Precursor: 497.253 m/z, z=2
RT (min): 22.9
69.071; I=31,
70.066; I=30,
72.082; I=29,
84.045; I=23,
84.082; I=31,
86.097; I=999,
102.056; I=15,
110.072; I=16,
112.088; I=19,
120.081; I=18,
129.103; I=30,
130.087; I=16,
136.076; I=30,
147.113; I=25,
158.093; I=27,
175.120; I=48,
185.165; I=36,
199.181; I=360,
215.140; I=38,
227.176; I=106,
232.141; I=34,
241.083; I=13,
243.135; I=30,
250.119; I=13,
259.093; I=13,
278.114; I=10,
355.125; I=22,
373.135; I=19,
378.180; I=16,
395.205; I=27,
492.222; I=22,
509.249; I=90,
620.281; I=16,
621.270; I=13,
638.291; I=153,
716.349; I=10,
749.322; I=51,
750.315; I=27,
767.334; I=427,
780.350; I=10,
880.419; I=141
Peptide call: ILEENYGR
ID confidence: secure
Mods: none
Matched intensity: 90%
Bonds covered: 7 of 7
From protein: Farnesyl pyrophosphate synthase ERG20 (ERG20, V6RG22)
Neutral mass: 992.491 Da
Order not shown by the fragments: none
Assignments:
69.071; I=31 = ?,
70.066; I=30 = ?,
72.082; I=29 = ?,
84.045; I=23 = imm. E-H2O,
84.082; I=31 = ?,
86.097; I=999 = imm. L/I,
102.056; I=15 = imm. E,
110.072; I=16 = ?,
112.088; I=19 = imm. R-NH3,
120.081; I=18 = ?,
129.103; I=30 = ?,
130.087; I=16 = ?,
136.076; I=30 = imm. Y,
147.113; I=25 = ?,
158.093; I=27 = y(1)-NH3,
175.120; I=48 = y(1),
185.165; I=36 = ?,
199.181; I=360 = a(2),
215.140; I=38 = internal LE-CO,
227.176; I=106 = b(2),
232.141; I=34 = y(2),
241.083; I=13 = internal EE-H2O,
243.135; I=30 = internal LE,
250.119; I=13 = internal NY-CO,
259.093; I=13 = internal EE,
278.114; I=10 = internal NY,
355.125; I=22 = internal EEN-H2O,
373.135; I=19 = internal EEN,
378.180; I=16 = y(3)-NH3,
395.205; I=27 = y(3),
492.222; I=22 = y(4)-NH3,
509.249; I=90 = y(4),
620.281; I=16 = y(5)-H2O,
621.270; I=13 = y(5)-NH3,
638.291; I=153 = y(5),
716.349; I=10 = ?,
749.322; I=51 = y(6)-H2O,
750.315; I=27 = ?,
767.334; I=427 = y(6),
780.350; I=10 = ?,
880.419; I=141 = y(7)

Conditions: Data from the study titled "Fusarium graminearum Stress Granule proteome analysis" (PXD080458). Sample: Fusarium graminearum. Recorded for this sample: extract: stress granule-enriched fraction. Cleaved with trypsin. Instrument of acquisition: Q Exactive.